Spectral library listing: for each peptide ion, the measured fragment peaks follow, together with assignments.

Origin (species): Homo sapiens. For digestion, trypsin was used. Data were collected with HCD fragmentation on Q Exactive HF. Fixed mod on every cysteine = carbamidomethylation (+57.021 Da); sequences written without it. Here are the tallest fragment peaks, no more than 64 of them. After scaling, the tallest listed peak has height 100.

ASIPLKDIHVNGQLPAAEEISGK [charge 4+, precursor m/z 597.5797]
169.10 | 17% int PA
185.06 | 19%
199.18 | 10%
203.07 | 13%
204.13 | 17% y2
216.62 | 30%
216.64 | 16%
235.14 | 11%
254.15 | 28% b3-18
259.09 | 11% int EE
291.17 | 39% y3
302.94 | 26%
302.98 | 11%
330.13 | 14% int AEE
367.20 | 10% y7^2
404.25 | 23% y4
438.72 | 12%
451.24 | 89% y9^2
488.28 | 20% b9^2
496.29 | 13% b14^3
496.79 | 14%
498.22 | 17% int PAAEE
511.78 | 11%
515.28 | 10% y5-18
520.30 | 90%
525.80 | 12%
533.29 | 27% y5
534.29 | 10%
537.81 | 12% b10^2
551.80 | 47%
594.84 | 14% b11^2
608.35 | 32%
623.36 | 41% b12^2
631.86 | 81%
649.34 | 10%
651.34 | 20%
662.33 | 45% y6
673.38 | 33%
678.87 | 13% b13-17^2
682.10 | 10%
687.38 | 100% b13^2
699.38 | 10%
709.36 | 11%
713.87 | 23%
725.42 | 11% b7
729.93 | 14%
731.41 | 23%
733.37 | 63% y7
735.40 | 13% b14-17^2
743.93 | 45% b14^2
779.44 | 11%
779.94 | 25%
791.09 | 14%
799.43 | 23%
800.44 | 26%
804.41 | 61% y8
805.42 | 22%
901.47 | 76% y9
913.52 | 12%
1074.62 | 14% b10
1102.59 | 24%
1215.67 | 15%
1216.68 | 18%
1246.69 | 16%
Probability correct: 99%

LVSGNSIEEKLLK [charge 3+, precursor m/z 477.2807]
105.92 | 11%
109.12 | 10%
110.07 | 19%
120.08 | 25%
129.10 | 35% y1-18
130.09 | 21% y1-17
147.11 | 34% y1
173.13 | 12%
185.16 | 100% a2
213.16 | 17% b2
302.93 | 21%
302.97 | 65%
489.04 | 12%
537.31 | 17% y9^2
565.82 | 15% y10^2
609.34 | 34% y11^2
699.38 | 14%
759.46 | 37% y6
959.56 | 12% y8
Probability correct: 99%

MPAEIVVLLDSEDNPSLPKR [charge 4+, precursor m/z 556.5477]
157.10 | 7% int PS-28
175.07 | 8% int DS-28
175.12 | 26% y1
183.11 | 6% int SL-18
185.06 | 6% int DS-18
185.09 | 8% int PS
185.16 | 7%
187.14 | 11%
189.09 | 10% int SE-28
199.18 | 16% int LL-28
201.12 | 9% int SL
203.07 | 9% int DS
217.08 | 14% int SE
226.15 | 5% int PK
227.18 | 7% int LL
229.12 | 12% int LD
232.14 | 15%
244.16 | 6%
298.14 | 24% int PAE
302.95 | 34%
314.10 | 12% int DSE-18
332.11 | 9% int DSE
342.20 | 8% int EIV
349.22 | 18% y6^2
359.12 | 6% int EDN
383.23 | 13%
397.73 | 6% y7-17^2
400.27 | 75% y3
406.24 | 17% y7^2
411.22 | 23% int PAEI
429.18 | 14% b4
444.22 | 16%
447.14 | 7% int DSED
510.29 | 35% int PAEIV
513.35 | 11% y4
514.27 | 8% a5
519.27 | 7% y9-18^2
528.28 | 6% y9^2
542.27 | 22% b5
543.26 | 5%
565.33 | 6%
570.36 | 7%
571.79 | 30% y10^2
600.38 | 18% y5
609.36 | 28% int PAEIVV
613.33 | 8% a6
620.30 | 7% y11-18^2
620.80 | 10% y11-17^2
628.30 | 15%
629.31 | 54% y11^2
641.33 | 65% b6
677.34 | 7% y12-17^2
685.85 | 17% y12^2
697.44 | 100% y6
722.44 | 13%
740.40 | 59% b7
794.46 | 7% y7-17
811.48 | 28% y7
812.48 | 10%
853.48 | 15% b8
854.47 | 5%
926.51 | 27% y8
1142.58 | 7% y10
1257.60 | 10% y11
Probability correct: 99%